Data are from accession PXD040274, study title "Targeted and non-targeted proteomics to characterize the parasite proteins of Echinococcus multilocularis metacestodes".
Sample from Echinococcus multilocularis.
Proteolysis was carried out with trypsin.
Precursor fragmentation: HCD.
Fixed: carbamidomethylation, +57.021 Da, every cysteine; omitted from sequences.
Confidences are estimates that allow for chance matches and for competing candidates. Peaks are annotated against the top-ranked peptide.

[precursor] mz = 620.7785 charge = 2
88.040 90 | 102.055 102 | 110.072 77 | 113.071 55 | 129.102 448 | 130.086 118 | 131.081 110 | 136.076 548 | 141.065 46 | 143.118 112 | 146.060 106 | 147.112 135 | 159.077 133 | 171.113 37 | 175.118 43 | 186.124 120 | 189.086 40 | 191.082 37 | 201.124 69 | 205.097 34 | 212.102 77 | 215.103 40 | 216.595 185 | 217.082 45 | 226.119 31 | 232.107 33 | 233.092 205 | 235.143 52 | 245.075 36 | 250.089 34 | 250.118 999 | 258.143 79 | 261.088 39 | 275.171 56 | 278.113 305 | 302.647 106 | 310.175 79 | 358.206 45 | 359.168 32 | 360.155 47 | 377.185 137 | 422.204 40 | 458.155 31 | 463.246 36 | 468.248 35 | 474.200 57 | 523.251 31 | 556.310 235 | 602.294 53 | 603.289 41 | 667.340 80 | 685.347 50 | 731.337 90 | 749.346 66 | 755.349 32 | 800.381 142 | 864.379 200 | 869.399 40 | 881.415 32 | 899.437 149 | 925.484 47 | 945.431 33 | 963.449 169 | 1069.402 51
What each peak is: y1 at 147.112; y2 at 275.171; y3 at 422.204; y4 at 523.251; y6 at 749.346; y7 at 864.379; y8 at 963.449; b2 at 278.113; b3 at 377.185; y1-H2O at 129.102; y1-NH3 at 130.086; y2-NH3 at 258.143; y3-CH4SO at 358.206; y5-CH4SO at 556.310; y5-H2O at 602.294; y5-NH3 at 603.289; y6-CH4SO at 685.347; y6-H2O at 731.337; y7-CH4SO at 800.381; y8-H2O at 945.431; b2-NH3 at 261.088; b3-H2O at 359.168; b3-NH3 at 360.155; b4-H2O at 474.200; a2 at 250.118; int. VD at 215.103; int. DE-CO at 217.082; int. DE at 245.075; immonium D at 88.040; immonium E at 102.055; immonium Y at 136.076
Top candidate: NYVDEPTM[Oxidation]QK (prob. 99%)
Explained intensity: 66%; Bond coverage: 7 of 9; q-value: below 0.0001; Organism: Echinococcus multilocularis; Order not fixed by the main ion series: N1-Y2, E5-P6